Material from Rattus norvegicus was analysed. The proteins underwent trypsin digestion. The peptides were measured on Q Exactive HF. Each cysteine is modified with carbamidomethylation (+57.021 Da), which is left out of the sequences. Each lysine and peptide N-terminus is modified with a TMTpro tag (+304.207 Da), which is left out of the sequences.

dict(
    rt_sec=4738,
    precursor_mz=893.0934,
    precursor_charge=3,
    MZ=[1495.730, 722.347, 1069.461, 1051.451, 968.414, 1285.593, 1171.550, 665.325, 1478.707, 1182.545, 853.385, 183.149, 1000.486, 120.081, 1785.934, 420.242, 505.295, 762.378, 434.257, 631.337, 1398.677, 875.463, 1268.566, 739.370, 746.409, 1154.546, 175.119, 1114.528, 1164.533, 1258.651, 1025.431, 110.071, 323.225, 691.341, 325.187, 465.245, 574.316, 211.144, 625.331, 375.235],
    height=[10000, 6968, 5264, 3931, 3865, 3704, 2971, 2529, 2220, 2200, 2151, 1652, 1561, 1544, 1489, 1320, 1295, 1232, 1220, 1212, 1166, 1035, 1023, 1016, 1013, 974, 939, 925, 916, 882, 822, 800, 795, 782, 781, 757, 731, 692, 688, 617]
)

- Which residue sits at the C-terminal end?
  It is arginine (R).

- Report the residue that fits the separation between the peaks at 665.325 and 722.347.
  It works out to 57.022, which fits glycine (G) (residue mass 57.021).

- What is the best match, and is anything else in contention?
  EACGMDTLPLNGNFNNSYSLR
Posterior probability: 0.99

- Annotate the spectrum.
  y(13) (1495.730), b(4) (722.347), b(7) (1069.461), b(7)-H2O (1051.451), b(6) (968.414), y(11) (1285.593), y(10) (1171.550), b(3) (665.325), y(13)-NH3 (1478.707), b(8) (1182.545), b(5) (853.385), internal-LP-CO (183.149), y(8) (1000.486), immonium F (120.081), b(2) (505.295), b(1) (434.257), y(12) (1398.677), y(11)-NH3 (1268.566), y(6) (739.370), a(8) (1154.546), y(1) (175.119), y(9) (1114.528), b(8)-H2O (1164.533), internal-PLN (325.187), internal-LP (211.144), y(5) (625.331), y(3) (375.235)

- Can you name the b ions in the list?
  b1, b2, b3, b4, b5, b6, b7 and b8.

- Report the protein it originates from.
  Adhesion G protein-coupled receptor L1 (Adgrl1, O88917), residues 1278 to 1298.